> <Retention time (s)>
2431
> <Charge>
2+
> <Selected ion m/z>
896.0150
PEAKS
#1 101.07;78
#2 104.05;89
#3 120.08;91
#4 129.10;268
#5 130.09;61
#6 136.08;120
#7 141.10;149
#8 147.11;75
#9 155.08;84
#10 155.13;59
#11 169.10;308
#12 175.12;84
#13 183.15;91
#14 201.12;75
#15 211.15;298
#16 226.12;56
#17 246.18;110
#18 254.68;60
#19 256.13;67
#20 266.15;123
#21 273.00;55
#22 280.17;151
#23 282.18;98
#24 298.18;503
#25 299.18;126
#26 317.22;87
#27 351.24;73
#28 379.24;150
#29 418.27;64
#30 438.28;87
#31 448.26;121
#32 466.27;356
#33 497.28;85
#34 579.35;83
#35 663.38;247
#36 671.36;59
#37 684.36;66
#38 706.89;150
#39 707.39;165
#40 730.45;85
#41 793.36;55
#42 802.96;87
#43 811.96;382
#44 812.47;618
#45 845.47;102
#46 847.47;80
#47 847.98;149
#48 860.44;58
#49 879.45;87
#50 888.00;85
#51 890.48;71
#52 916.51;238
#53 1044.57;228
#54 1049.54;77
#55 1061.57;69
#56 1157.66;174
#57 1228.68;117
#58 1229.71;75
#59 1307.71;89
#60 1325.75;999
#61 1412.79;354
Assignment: PAPLSPALQADLQATAVK
Match confidence: 99%
Alternatives: none
Modifications: none; Theoretical neutral mass: 1789.9938 Da; Error: +12.1 ppm; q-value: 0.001; Taxon: Acididesulfobacillus acetoxydans; Termini: one end was not made by the enzyme; Order not fixed by the main ion series: P1-A2, L12-A14
Peak labels:
101.07	imm Q
129.10	y1-H2O
130.09	y1-NH3
141.10	a2
147.11	y1
169.10	b2
183.15	internal PL-CO
201.12	internal LS
211.15	internal PL
246.18	y2
256.13	internal SPA
266.15	b3
280.17	internal PLS-H2O
282.18	internal APL
298.18	internal PLS
317.22	y3
351.24	a4
379.24	b4
418.27	y4
438.28	a5
448.26	b5-H2O
466.27	b5
579.35	internal PLSPAL
663.38	y13 2+
706.89	y14 2+
707.39	y14 2+ isotope
730.45	y7
802.96	y16-H2O 2+
811.96	y16 2+
812.47	y16 2+ isotope
845.47	y8
916.51	y9
1044.57	y10
1061.57	b11
1157.66	y11
1228.68	y12
1325.75	y13
1412.79	y14

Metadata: Sample organism: Acididesulfobacillus acetoxydans. Conditions of this sample: strain: DSM 29876; material: cells; medium: anoxic basal medium with glycerol and yeast extract; time: mid-exponential phase; treatment: nitrate as electron acceptor (20 mM nitrate). Peptides were produced with trypsin as the protease. Fragmentation was carried out by HCD, with Orbitrap Exploris 480 as the instrument.